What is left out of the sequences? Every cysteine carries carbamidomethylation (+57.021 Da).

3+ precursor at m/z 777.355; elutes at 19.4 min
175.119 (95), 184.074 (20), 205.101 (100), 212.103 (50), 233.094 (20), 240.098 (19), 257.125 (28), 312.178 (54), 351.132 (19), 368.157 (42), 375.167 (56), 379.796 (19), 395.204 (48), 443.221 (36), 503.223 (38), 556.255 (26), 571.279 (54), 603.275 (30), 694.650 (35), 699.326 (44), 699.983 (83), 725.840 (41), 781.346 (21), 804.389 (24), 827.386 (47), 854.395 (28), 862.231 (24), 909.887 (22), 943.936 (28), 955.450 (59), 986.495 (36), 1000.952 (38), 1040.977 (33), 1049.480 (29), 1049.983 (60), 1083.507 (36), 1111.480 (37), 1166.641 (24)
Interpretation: TMPNYQQQQQQQQQQMHR (near certain, 99%)
Modified residues: none | Monoisotopic mass: 2329.0440 Da | Intensity explained: 63% | Backbone bonds with an ion: 11 of 17 | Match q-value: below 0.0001 | Observed mass: 2329.043 Da | Residues the ladder does not order: T1-M2, Y5-Q10
Identified fragments: y1 at 175.119 | a2 at 205.101 | int PN at 212.103 | b2 at 233.094 | int QQ at 257.125 | y2 at 312.178 | int PNY at 375.167 | y3 at 443.221 | int PNYQ at 503.223 | y4 at 571.279 | y5 at 699.326 | y11-17(2+) at 725.840 | y6 at 827.386 | y14(2+) at 943.936 | y7 at 955.450 | y15(2+) at 1000.952 | y16-17(2+) at 1040.977 | y16(2+) at 1049.480 | y16(2+) M+1 at 1049.983 | y8 at 1083.507

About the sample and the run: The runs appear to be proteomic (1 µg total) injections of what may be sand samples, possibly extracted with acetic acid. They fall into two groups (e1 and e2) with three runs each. Protein cleavage by trypsin. The technique used to fragment the peptides was HCD.